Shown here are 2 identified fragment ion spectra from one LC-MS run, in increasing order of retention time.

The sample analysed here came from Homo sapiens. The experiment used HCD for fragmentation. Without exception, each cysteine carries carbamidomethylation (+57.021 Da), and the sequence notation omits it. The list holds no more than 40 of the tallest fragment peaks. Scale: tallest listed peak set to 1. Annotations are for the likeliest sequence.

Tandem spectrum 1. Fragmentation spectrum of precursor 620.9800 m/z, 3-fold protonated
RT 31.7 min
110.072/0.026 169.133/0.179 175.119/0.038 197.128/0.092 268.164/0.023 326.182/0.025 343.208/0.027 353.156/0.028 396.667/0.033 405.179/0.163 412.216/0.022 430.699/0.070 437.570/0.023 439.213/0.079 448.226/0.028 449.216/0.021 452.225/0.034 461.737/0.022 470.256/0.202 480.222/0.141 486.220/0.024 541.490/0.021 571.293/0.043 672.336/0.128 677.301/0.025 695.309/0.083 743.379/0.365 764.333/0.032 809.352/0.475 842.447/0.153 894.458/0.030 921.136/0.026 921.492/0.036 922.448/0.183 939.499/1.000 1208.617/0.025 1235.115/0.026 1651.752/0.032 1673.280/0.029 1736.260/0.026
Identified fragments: y1 +R 175.119, y3 +PA 343.208, y5 +NN 571.293, y6 +T 672.336, y7 +A 743.379, y8 +V 842.447, y9 +P 939.499, y9++ 470.256, b8 922.448, y3-NH3 326.182, y9-H2O 921.492, b7-NH3++ 396.667, a8 894.458, PV-CO internal 169.133, PV internal 197.128, PVA internal 268.164, imm H 110.072
Peptide: (carb)-GDHVSRNIPVATNNPAR [high, 90%]
Chemical formula: C76H125N29O26
Explained intensity: 64%

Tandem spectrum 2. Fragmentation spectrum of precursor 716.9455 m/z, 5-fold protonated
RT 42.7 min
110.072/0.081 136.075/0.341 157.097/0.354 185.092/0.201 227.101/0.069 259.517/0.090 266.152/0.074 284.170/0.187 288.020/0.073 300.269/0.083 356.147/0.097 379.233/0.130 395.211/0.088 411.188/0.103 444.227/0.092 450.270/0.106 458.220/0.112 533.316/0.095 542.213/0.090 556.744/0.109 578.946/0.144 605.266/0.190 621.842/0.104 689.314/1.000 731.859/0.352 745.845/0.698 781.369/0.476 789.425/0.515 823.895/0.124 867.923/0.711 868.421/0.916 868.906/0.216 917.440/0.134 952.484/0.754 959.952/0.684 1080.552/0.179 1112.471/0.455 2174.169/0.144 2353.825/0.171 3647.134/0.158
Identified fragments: y2 +HK 284.170, y7 789.425, y7++ 395.211, y8 +Y 952.484, y9 +Q 1080.552, y15++ 867.923, y15+++ 578.946, y17++ +PS 959.952, b2 +SP 185.092, b11 1112.471, b11++ 556.744, b12++ +P 605.266, b14++ +PA 689.314, b15++ +L 745.845, b16++ +A 781.369, a2 157.097, PE internal 227.101, PEE internal 356.147, PPAL internal 379.233, PSPE internal 411.188, PPALA internal 450.270, imm H 110.072, imm Y 136.075, y15++ M+1 868.421
Peptide: SPADDSPPHHAPPALATPSPEEGEIQYASLSFHK [high, 90%]
Chemical formula: C159H234N42O53
Explained intensity: 80%